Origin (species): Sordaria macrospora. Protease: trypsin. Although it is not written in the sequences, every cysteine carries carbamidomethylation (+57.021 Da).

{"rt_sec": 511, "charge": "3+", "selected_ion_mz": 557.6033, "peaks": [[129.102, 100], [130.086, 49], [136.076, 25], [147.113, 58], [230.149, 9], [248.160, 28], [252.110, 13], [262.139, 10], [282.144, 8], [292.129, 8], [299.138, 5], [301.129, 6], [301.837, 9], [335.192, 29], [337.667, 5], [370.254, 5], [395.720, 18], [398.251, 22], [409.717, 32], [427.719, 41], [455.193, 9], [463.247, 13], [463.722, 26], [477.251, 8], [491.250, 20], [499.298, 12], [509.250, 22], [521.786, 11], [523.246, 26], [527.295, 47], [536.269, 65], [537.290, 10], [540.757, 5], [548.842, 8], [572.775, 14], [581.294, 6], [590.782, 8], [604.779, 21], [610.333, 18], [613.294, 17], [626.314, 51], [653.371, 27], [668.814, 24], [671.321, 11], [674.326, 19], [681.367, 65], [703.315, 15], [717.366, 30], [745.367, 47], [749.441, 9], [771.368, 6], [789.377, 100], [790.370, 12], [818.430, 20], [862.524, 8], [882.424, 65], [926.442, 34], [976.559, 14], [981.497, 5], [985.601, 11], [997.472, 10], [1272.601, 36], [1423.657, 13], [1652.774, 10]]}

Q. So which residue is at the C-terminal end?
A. Lysine, K.

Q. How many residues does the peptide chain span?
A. Length: 14 residues.

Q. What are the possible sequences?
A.
1. RAGLEM(ox)AHYYQSTK (confidence 0.99)

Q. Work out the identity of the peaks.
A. 147.113 = y1, 248.160 = y2, 335.192 = y3, 463.247 = y4, 626.314 = y5, 789.377 = y6, 926.442 = y7, 463.722 = y7++, 997.472 = y8, 398.251 = b4, 527.295 = b5, 674.326 = b6, 337.667 = b6++, 745.367 = b7, 882.424 = b8, 523.246 = b9++, 604.779 = b10++, 668.814 = b11++, 129.102 = y1-H2O, 130.086 = y1-NH3, 230.149 = y2-H2O, 771.368 = y6-H2O, 610.333 = b6-CH4SO, 681.367 = b7-CH4SO, 818.430 = b8-CH4SO, 703.315 = b12-H2O++, 370.254 = a4, 499.298 = a5, 717.366 = a7, 536.269 = precursor-CH4SO+++, 292.129 = internal YQ, 301.129 = internal HY, 455.193 = internal YYQ, 136.076 = Y immonium

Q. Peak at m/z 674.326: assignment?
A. The peak at m/z 674.326 comes from b6, that is, the first 6 residues (RAGLEM), charge 1+.